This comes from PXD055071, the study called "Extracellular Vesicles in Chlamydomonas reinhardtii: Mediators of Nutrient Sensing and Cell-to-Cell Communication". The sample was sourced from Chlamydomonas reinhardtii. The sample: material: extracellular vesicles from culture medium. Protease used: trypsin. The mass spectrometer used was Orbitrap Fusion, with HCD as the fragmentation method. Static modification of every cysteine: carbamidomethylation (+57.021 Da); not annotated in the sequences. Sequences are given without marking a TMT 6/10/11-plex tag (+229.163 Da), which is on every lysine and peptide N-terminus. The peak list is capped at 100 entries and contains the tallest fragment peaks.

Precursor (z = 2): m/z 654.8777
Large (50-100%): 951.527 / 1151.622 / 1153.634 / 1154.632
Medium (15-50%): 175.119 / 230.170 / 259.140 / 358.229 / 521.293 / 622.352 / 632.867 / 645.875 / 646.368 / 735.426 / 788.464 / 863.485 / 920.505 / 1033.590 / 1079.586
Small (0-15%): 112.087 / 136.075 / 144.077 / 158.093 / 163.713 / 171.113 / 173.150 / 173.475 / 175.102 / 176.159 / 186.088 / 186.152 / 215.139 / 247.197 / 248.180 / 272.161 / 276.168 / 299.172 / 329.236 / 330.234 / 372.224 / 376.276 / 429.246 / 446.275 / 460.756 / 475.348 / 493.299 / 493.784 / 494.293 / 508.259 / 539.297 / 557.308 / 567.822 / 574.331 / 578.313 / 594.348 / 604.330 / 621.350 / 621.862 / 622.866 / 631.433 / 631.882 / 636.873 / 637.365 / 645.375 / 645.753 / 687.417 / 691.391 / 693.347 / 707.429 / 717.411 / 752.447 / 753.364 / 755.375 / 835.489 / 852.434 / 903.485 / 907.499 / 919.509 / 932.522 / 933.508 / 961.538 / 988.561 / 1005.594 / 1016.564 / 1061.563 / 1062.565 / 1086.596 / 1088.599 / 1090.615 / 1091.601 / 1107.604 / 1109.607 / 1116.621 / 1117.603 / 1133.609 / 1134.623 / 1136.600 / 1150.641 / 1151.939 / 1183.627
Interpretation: QYTIQGLTR
Confidence: confident, 99%
PTMs: only the fixed ones | Formula: C55[13C]4H98N15[15N]O17 | Calculated monoisotopic mass: 1307.7400 Da | From protein: Uncharacterized protein (CHLRE_16g685573v5, A8JBB0) | Position in protein: 392-400 | Observed mass: 1307.741 Da | Order not shown by the fragments: none
Marked peaks: {"112.087": "Imm-R-NH3", "136.075": "Imm-Y", "158.093": "y1-NH3", "171.113": "int(GL)", "175.119": "y1", "186.088": "int(QG)", "215.139": "int(TI)", "230.170": "tag ion", "259.140": "y2-NH3", "272.161": "int(GLT)", "276.168": "y2", "299.172": "int(IQG)", "330.234": "a1", "358.229": "b1", "372.224": "y3-NH3", "429.246": "y4-NH3", "446.275": "y4", "493.299": "a2", "521.293": "b2", "557.308": "y5-NH3", "574.331": "y5", "594.348": "a3", "604.330": "b3-H2O", "645.875": "prec-H2O^2", "646.368": "prec-NH3^2", "687.417": "y6", "707.429": "a4", "717.411": "b4-H2O", "735.426": "b4", "788.464": "y7", "835.489": "a5", "863.485": "b5", "903.485": "b6-NH3", "920.505": "b6", "933.508": "y8-H2O", "951.527": "y8", "1005.594": "a7", "1016.564": "b7-NH3", "1033.590": "b7", "1116.621": "b8-H2O", "1117.603": "b8-NH3"}